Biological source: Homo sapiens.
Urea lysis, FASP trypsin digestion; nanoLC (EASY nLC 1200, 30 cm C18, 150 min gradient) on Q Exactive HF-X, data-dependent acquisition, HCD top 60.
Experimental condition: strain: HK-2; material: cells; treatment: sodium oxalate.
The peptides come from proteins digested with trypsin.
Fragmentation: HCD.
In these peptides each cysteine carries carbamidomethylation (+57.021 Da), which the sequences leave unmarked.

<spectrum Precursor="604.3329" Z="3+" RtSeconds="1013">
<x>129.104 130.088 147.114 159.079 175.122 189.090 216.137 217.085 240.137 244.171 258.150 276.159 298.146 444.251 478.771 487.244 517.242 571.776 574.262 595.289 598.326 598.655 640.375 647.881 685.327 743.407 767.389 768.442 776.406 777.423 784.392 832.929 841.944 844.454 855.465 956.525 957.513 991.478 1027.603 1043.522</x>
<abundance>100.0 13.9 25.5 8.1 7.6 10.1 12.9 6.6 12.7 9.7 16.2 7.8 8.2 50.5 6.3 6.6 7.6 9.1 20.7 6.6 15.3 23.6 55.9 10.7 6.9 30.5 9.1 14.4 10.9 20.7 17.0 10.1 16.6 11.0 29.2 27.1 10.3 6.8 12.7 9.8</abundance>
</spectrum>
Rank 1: KEGSDGPLATSKPVPAEK
Confidence: 99%
Theoretical neutral mass: 1809.9472 Da | Precursor error: +16.3 ppm | Matched intensity: 68% | Bond coverage: 10 of 17 | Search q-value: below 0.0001 | Taxon: Homo sapiens
Labelled peaks: 147.11 (y1), 276.16 (y2), 444.25 (y4), 640.38 (y6), 1027.60 (y10), 647.88 (y13(2+)), 777.42 (y16(2+)), 841.94 (y17(2+)), 258.15 (b2), 574.26 (b6), 784.39 (b8), 1043.52 (b11), 832.93 (b17(2+)), 129.10 (y1-H2O), 130.09 (y1-NH3), 240.14 (b2-H2O), 298.15 (b3-NH3), 598.33 (precursor-H2O(3+)), 598.66 (precursor-NH3(3+)), 189.09 (internal TS), 216.14 (internal SK)